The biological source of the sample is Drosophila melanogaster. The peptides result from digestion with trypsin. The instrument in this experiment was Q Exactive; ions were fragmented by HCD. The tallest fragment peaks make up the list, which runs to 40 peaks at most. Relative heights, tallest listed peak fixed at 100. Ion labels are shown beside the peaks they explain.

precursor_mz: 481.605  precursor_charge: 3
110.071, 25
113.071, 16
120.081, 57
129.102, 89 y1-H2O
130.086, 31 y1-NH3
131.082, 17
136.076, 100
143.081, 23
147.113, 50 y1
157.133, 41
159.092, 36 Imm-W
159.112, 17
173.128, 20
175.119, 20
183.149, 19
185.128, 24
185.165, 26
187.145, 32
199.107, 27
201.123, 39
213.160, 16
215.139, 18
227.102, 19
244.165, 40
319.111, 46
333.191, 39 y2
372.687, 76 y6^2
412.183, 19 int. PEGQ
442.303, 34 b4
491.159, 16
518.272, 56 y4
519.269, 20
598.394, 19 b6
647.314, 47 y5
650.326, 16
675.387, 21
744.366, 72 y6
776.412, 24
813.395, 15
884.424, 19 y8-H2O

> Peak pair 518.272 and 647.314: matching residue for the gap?
gap=129.042; residue=glutamate (E); residue mass=129.043

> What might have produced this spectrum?
KVTIVGTPEGQWK
Estimated confidence: 99%
Other contenders: nothing close